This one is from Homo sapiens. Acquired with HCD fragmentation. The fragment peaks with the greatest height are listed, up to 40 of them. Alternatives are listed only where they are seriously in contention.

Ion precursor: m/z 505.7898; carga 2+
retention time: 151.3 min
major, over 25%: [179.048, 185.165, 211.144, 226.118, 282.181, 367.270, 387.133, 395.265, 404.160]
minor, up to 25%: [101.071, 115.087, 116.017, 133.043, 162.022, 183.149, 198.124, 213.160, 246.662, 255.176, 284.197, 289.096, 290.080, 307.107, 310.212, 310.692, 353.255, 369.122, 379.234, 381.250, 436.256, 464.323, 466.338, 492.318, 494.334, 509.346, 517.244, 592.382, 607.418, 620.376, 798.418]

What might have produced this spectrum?
VIPLAIPQC(+57.02)
ID confidence: very strong

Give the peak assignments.
101.071 immonium Q, 133.043 immonium C(cam), 179.048 y1, 183.149 internal IP-CO, 185.165 a2, 198.124 internal PQ-CO, 211.144 internal IP, 213.160 b2, 226.118 internal PQ, 282.181 internal PLA, 289.096 y2-H2O, 290.080 y2-NH3, 307.107 y2, 310.212 b3, 387.133 y3-NH3, 395.265 internal IPLA, 404.160 y3, 466.338 a5, 492.318 internal PLAIP, 494.334 b5, 517.244 y4, 607.418 b6, 620.376 internal PLAIPQ, 798.418 y7